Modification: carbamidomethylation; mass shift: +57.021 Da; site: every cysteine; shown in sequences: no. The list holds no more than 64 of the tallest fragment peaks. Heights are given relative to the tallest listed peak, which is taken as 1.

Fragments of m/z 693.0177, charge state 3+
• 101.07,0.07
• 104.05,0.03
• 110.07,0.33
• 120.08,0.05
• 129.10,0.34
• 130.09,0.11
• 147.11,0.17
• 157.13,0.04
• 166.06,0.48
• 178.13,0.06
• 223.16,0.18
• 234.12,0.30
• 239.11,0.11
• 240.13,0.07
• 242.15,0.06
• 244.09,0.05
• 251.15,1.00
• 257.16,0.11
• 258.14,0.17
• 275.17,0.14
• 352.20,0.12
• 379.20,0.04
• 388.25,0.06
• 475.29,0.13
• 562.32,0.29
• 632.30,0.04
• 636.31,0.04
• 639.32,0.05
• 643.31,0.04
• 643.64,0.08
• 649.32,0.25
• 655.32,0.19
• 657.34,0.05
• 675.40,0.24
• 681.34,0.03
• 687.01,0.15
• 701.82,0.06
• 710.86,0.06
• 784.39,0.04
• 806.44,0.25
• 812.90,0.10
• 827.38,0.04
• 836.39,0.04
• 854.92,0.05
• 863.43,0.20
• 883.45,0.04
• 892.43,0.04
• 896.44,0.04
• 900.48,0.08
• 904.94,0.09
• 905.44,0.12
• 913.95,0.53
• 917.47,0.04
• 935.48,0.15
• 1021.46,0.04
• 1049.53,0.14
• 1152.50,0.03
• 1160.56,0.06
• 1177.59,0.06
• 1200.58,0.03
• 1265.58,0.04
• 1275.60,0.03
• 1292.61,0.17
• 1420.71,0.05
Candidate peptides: {"IHTTGFKDQNEMLSSLQK": 0.99}
PTMs: none
Formula: C89H145N25O30S
Precursor error: +0.1 ppm
Backbone bonds with an ion: 17 of 17
From protein: Dystrophin (DMD, P11532)
Location: 585-602
Organism: Homo sapiens
Neutral mass: 2076.031 Da
Peak identities:
mz,ion
147.11,y(1)
275.17,y(2)
388.25,y(3)
475.29,y(4)
562.32,y(5)
675.40,y(6)
806.44,y(7)
935.48,y(8)
1049.53,y(9)
1177.59,y(10)
1292.61,y(11)
1420.71,y(12)
710.86,y(12)++
784.39,y(13)++
812.90,y(14)++
863.43,y(15)++
913.95,y(16)++
655.32,y(17)+++
251.15,b(2)
352.20,b(3)
657.34,b(6)
636.31,b(11)++
701.82,b(12)++
129.10,y(1)-H2O
130.09,y(1)-NH3
257.16,y(2)-H2O
258.14,y(2)-NH3
917.47,y(8)-H2O
1160.56,y(10)-NH3
1275.60,y(11)-NH3
854.92,y(15)-NH3++
904.94,y(16)-H2O++
905.44,y(16)-NH3++
639.32,b(6)-H2O
836.39,b(15)-H2O++
223.16,a(2)
687.01,parent-H2O+++
239.11,HT internal
242.15,LQ internal
244.09,DQ internal
101.07,immonium Q
104.05,immonium M
110.07,immonium H
120.08,immonium F

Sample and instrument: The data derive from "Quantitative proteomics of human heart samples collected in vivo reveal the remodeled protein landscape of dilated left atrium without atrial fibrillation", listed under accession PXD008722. Species of origin: Homo sapiens. Experimental condition: material: right atrium biopsy; clinical group: mitral valve regurgitation; fraction: 11. The protein sample was treated with trypsin for digestion. MS instrument: Q Exactive | fragmentation: HCD.